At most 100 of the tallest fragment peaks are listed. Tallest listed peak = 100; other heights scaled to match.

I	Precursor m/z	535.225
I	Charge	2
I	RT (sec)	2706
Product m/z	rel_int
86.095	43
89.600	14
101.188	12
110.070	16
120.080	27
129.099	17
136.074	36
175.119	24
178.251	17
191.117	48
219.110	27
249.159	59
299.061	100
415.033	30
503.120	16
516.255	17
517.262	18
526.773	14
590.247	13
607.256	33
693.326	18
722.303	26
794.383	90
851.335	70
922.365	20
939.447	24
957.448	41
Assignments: 175.12 [y_1], 722.30 [y_6], 851.34 [y_7], 922.37 [y_8], 219.11 [b_2], 590.25 [y_5-NH3], 191.12 [a_2], 120.08 [F immonium]
Best hit: FAEDSSEER
Certainty: confident
Calculated mass: 1068.4360 Da
Intensity explained: 29%
Backbone bonds with an ion: 4 of 8
Precursor neutral mass: 1068.435 Da
Order taken from the database: D4-E8

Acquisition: Sample details: organism: Saccharomyces cerevisiae. Protein digestion was performed with trypsin. The technique used to fragment the peptides was HCD.